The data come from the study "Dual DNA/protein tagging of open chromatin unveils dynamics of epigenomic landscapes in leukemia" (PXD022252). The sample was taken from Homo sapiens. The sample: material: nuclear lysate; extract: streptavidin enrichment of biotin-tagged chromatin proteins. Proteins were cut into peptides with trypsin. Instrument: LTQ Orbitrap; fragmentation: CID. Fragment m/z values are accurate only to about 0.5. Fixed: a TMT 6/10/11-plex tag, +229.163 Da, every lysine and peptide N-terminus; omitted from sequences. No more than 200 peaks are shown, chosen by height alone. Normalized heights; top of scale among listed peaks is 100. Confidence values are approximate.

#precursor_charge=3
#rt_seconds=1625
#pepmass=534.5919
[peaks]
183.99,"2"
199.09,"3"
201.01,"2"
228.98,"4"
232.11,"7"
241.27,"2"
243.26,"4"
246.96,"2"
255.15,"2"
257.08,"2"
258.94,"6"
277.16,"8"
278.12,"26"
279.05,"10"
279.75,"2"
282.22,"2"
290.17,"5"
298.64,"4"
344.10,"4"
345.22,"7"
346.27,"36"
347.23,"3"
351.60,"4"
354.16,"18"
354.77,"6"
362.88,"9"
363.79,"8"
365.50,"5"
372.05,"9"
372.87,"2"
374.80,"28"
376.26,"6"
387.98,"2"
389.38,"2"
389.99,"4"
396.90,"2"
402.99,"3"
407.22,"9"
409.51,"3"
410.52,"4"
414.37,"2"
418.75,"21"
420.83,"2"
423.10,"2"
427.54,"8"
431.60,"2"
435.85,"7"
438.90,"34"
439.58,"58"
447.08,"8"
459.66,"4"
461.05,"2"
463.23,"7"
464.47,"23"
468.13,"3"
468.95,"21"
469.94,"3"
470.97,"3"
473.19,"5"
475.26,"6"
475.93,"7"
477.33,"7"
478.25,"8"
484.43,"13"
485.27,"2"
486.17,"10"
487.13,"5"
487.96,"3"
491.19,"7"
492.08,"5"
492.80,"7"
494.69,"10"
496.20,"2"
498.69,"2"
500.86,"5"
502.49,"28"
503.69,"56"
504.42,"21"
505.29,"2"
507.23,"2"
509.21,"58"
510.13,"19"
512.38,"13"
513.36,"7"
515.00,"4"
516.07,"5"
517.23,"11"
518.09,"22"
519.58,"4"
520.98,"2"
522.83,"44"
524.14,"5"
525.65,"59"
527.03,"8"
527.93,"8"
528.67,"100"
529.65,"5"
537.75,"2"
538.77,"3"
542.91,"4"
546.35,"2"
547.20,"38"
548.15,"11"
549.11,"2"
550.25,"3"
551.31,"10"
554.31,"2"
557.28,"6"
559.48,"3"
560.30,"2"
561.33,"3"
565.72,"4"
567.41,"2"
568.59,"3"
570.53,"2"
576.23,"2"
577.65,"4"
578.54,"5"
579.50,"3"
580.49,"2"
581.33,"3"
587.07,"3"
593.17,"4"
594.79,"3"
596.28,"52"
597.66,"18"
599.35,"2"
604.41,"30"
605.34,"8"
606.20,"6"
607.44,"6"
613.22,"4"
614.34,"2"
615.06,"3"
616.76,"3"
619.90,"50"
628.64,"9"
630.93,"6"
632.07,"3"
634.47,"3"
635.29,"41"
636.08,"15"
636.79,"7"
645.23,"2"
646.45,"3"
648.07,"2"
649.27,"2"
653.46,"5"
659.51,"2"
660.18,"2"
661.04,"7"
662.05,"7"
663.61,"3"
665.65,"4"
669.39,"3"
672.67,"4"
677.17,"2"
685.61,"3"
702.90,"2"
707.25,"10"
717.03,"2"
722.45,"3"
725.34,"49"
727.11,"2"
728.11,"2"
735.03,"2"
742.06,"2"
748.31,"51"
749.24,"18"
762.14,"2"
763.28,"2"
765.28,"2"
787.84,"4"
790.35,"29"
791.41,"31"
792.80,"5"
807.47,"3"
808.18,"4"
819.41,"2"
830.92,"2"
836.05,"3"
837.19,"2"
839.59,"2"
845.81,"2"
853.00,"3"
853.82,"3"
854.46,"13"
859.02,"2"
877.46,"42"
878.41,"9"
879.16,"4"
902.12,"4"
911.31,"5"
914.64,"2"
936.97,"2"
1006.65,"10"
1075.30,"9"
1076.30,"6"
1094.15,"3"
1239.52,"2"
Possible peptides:
1) EFELEESYNGR, probability 99%
Chemical formula: C67[13C]4H105N16[15N]O25
Precursor error: -2.1 ppm
Explained intensity: 43%
Bond coverage: 7 of 10
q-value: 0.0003
Protein: FK506-binding protein 15 (FKBP15, Q5T1M5)
Protein's organism: Homo sapiens
Observed mass: 1600.754 Da
Ions assigned: y2 = 232.11, y3 = 346.27, y4 = 509.21, y5 = 596.28, y6 = 725.34, y7 = 854.46, y7++ = 427.54, y8++ = 484.43, b3 = 635.29, b4 = 748.31, b4++ = 374.80, b5 = 877.46, b5++ = 439.58, b6++ = 503.69, b7++ = 547.20, y6-H2O++ = 354.16, y7-H2O++ = 418.75, b8-H2O++ = 619.90, a2 = 478.25, precursor-H2O+++ = 528.67, y4 isotope = 510.13, b4 isotope = 749.24, b5 isotope = 878.41